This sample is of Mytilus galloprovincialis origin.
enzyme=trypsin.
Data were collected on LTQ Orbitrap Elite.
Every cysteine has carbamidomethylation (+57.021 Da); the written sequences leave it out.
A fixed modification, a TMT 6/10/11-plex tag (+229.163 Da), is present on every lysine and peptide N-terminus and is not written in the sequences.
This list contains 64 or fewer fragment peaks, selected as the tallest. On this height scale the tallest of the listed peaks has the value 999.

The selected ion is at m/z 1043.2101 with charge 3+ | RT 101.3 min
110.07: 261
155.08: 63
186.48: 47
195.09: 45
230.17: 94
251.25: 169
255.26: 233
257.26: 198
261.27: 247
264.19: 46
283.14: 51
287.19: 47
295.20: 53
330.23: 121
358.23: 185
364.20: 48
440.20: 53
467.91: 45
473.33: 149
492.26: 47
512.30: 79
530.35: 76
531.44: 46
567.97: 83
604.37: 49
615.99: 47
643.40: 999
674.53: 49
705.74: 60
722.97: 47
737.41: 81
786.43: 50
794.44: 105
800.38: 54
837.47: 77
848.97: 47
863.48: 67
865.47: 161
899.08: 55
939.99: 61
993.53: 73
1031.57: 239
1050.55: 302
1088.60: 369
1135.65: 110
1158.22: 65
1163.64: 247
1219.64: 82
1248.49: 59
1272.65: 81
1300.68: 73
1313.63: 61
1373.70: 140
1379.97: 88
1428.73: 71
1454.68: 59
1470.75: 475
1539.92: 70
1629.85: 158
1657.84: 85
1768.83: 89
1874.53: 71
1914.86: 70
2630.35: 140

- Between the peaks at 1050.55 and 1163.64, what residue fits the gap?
  The gap comes to 113.09. The residue that fits is leucine or isoleucine (L/I), residue mass 113.08.

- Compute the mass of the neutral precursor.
  By the relation M = (m/z − 1.00728) × 3, M is 3126.608 Da.

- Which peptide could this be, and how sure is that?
  GAPGPQGAQGLHGATGAPGPMGPAGYP[Oxidation]GPK - 0.99

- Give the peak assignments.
  110.07 immonium H, 155.08 int. PG, 195.09 int. HG, 230.17 intact tag, 283.14 int. GPQ, 287.19 b1+, 330.23 a2+, 358.23 b2+, 440.20 int. PGPMG, 473.33 y2+, 512.30 b4+, 530.35 y3+, 643.40 y4+, 737.41 b6+, 794.44 b7+, 837.47 a8+, 863.48 y6+, 865.47 b8+, 993.53 b9+, 1031.57 y8+, 1050.55 b10+, 1088.60 y9+, 1135.65 a11+, 1163.64 b11+, 1219.64 y10+, 1300.68 b12+, 1373.70 y12+, 1470.75 y13+

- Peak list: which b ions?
  b1, b2, b4, b6, b7, b8, b9, b10, b11 and b12.

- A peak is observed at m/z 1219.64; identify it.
  That peak, m/z 1219.64, is y10+: the last 10 residues (MGPAGYPGPK), charge 1+.

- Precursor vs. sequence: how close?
  +0.3 ppm, based on a calculated m/z of 1043.2098.